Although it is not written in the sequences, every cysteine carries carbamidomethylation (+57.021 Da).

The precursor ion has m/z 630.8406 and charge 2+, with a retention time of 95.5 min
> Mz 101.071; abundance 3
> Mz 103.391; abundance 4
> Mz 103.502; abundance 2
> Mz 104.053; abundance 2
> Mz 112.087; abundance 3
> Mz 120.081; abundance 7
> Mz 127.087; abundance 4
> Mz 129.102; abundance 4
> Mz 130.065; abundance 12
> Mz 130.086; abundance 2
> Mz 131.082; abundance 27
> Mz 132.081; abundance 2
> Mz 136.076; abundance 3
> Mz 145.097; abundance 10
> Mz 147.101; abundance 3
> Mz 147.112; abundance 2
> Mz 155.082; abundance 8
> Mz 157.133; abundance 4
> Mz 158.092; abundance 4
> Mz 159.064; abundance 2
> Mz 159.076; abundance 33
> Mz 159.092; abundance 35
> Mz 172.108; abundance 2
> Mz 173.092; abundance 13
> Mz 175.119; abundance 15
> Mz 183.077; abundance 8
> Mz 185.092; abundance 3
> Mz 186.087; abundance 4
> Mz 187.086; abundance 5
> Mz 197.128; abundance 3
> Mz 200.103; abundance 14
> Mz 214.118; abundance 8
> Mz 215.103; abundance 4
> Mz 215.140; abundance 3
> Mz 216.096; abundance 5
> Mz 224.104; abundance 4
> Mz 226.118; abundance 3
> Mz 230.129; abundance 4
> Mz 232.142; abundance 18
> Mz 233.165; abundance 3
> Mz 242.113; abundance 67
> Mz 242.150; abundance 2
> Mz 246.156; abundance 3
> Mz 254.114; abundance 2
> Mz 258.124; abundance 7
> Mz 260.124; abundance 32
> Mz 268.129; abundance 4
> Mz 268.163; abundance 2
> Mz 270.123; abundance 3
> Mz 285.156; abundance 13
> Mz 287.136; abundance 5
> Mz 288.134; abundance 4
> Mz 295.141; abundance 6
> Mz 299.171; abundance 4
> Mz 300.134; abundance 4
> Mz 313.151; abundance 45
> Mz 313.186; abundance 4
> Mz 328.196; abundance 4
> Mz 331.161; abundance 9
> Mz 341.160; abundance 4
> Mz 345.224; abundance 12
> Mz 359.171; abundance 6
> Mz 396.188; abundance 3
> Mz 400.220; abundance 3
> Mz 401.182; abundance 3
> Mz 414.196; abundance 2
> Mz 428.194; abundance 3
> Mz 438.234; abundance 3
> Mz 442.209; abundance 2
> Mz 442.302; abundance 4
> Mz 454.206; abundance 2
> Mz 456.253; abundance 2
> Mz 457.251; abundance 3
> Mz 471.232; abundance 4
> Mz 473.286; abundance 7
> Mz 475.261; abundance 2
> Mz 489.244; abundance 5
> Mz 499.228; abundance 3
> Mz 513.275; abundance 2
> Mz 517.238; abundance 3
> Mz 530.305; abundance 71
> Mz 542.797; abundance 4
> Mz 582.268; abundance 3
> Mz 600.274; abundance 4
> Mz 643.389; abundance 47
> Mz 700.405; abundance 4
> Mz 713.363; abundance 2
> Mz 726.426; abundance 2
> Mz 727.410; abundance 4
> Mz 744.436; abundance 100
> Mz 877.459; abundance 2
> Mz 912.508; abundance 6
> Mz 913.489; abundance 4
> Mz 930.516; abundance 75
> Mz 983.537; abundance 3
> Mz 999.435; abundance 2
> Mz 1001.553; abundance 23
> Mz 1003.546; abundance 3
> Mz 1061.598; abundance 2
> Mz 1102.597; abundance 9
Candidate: SATAWTLGQIGR, 0.99
Modifications: none
Molecular formula: C55H89N17O17
Theoretical neutral mass: 1259.6622 Da
Mass error: +3.5 ppm
Share of listed intensity explained: 79%
Neutral mass: 1259.667 Da
Marked peaks: {"imm. Q": 101.071, "imm. R-NH3": 112.087, "a(2)": 131.082, "int(AT-CO)": 145.097, "int(AT-H2O)": 155.082, "y(1)-NH3": 158.092, "b(2)": 159.076, "imm. W": 159.092, "int(AT)": 173.092, "y(1)": 175.119, "int(GQ)": 186.087, "int(TL-H2O)": 197.128, "int(TL)": 215.140, "int(AW-CO)": 230.129, "y(2)": 232.142, "b(3)-H2O": 242.113, "int(QI)": 242.150, "int(AW)": 258.124, "b(3)": 260.124, "int(WT-H2O)": 270.123, "int(WT)": 288.134, "int(LGQ)": 299.171, "b(4)-H2O": 313.151, "y(3)-NH3": 328.196, "b(4)": 331.161, "int(TAW-H2O)": 341.160, "y(3)": 345.224, "int(TAW)": 359.171, "int(TLGQ)": 400.220, "y(4)-NH3": 456.253, "y(8)-NH3^2": 457.251, "y(4)": 473.286, "a(5)": 489.244, "b(5)-H2O": 499.228, "y(5)-NH3": 513.275, "b(5)": 517.238, "y(5)": 530.305, "y(10)-H2O^2": 542.797, "b(6)-H2O": 600.274, "y(6)": 643.389, "b(7)-H2O": 713.363, "y(7)-H2O": 726.426, "y(7)-NH3": 727.410, "y(7)": 744.436, "y(8)-H2O": 912.508, "y(8)-NH3": 913.489, "y(8)": 930.516, "y(9)-H2O": 983.537, "y(9)": 1001.553, "y(10)": 1102.597}

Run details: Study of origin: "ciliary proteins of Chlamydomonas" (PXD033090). The sample originates from Chlamydomonas reinhardtii. Recorded for this sample: strain: 21gr (CC-1690, mt+); genotype: wild type; material: cilia. Digestion was done with trypsin. The measurements used Q Exactive HF as the mass spectrometer and HCD for fragmentation.